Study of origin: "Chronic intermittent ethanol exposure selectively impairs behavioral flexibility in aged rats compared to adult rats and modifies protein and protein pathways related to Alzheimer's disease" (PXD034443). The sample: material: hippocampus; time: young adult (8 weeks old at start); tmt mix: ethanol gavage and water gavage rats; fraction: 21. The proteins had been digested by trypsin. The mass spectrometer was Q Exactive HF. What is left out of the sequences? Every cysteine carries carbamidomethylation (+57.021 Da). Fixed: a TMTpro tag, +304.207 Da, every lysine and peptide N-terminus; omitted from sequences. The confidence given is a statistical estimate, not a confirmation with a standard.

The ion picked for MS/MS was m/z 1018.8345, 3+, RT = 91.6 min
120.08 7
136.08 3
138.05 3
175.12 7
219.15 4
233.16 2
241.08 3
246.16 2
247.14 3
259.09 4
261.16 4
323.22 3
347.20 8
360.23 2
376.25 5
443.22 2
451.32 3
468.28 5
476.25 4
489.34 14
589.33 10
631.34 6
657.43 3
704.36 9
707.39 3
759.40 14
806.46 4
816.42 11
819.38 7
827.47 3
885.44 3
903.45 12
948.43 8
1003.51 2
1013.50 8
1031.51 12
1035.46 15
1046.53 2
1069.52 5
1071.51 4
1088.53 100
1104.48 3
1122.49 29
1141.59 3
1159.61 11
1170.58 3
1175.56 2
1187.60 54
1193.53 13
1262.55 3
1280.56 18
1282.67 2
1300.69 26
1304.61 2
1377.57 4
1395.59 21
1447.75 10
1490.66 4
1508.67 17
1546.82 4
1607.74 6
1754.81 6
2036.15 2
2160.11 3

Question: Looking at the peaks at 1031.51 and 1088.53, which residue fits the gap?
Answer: Peak-to-peak difference 57.02; matches glycine (G), residue mass 57.02.

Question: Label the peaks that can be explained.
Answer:
* 120.08 = Imm-F
* 136.08 = Imm-Y
* 175.12 = y1
* 219.15 = internal FV-CO
* 233.16 = internal IF-CO
* 246.16 = y2
* 247.14 = internal FV
* 261.16 = internal IF
* 347.20 = y3
* 360.23 = internal VIF
* 468.28 = b1
* 476.25 = y4
* 589.33 = y5
* 631.34 = b2
* 704.36 = y6
* 759.40 = b3
* 816.42 = b4
* 819.38 = y7
* 885.44 = b5-H2O
* 903.45 = b5
* 948.43 = y8
* 1003.51 = a6
* 1013.50 = b6-H2O
* 1031.51 = b6
* 1035.46 = y9
* 1071.51 = b7-NH3
* 1088.53 = b7
* 1104.48 = y10-H2O
* 1122.49 = y10
* 1159.61 = a8
* 1170.58 = b8-NH3
* 1187.60 = b8
* 1193.53 = y11
* 1262.55 = y12-H2O
* 1280.56 = y12
* 1282.67 = b9-H2O
* 1300.69 = b9
* 1377.57 = y13-H2O
* 1395.59 = y13
* 1447.75 = b10
* 1490.66 = y14-H2O
* 1508.67 = y14
* 1546.82 = b11
* 1607.74 = y15
* 1754.81 = y16

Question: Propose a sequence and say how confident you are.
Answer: YYQGSQGVIFVLDSASSEDDLETAR (0.99)

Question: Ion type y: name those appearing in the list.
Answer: y1, y2, y3, y4, y5, y6, y7, y8, y9, y10, y11, y12, y13, y14, y15 and y16.

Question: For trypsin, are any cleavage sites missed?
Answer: Missed cleavages: none.